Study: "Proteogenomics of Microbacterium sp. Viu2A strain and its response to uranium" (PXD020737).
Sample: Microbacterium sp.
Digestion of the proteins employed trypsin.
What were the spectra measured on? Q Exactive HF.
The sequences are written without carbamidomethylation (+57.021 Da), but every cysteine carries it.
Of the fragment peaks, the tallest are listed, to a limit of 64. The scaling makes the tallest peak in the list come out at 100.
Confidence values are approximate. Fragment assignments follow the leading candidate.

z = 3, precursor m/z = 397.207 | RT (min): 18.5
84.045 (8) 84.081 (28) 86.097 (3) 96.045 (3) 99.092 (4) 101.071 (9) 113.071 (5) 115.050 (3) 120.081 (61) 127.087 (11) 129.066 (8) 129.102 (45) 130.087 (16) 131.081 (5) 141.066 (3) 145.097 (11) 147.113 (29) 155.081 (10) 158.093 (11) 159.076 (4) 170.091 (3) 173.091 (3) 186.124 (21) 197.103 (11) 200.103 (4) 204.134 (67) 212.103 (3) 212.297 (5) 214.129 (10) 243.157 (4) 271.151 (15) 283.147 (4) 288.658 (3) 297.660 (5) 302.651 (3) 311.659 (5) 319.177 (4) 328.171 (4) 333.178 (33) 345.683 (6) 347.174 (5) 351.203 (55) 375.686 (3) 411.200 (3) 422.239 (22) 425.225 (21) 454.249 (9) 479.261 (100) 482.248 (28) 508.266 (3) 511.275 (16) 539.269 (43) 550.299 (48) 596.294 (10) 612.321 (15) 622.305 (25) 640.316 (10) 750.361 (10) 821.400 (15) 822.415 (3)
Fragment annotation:
  147.113 y1
  204.134 y2
  351.203 y3
  422.239 y4
  479.261 y5
  550.299 y6
  822.415 y10
  214.129 b2
  271.151 b3
  425.225 b5
  482.248 b6
  539.269 b7
  640.316 b8
  129.102 y1-H2O
  130.087 y1-NH3
  186.124 y2-H2O
  345.683 y8-H2O(2+)
  197.103 b2-NH3
  622.305 b8-H2O
  311.659 b8-H2O(2+)
  347.174 b9-H2O(2+)
  750.361 b10-H2O
  375.686 b10-H2O(2+)
  821.400 b11-H2O
  411.200 b11-H2O(2+)
  243.157 a3
  454.249 a6
  511.275 a7
  612.321 a8
  101.071 internal AG-CO
  115.050 internal GG
  127.087 internal GP-CO
  129.066 internal AG
  131.081 internal GT-CO
  141.066 internal GT-H2O
  145.097 internal TA-CO
  155.081 internal GP
  159.076 internal GT
  173.091 internal TA
  200.103 internal AGA
  212.103 internal GPG
  84.081 imm. K-NH3
  120.081 imm. F
Call: GRGPGGGTAGAFGK, almost certain
Formula: C50H80N18O16
Matched intensity: 88%
Backbone bonds with an ion: 12 of 13
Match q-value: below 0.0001
Stretches of unproven order: G1-R2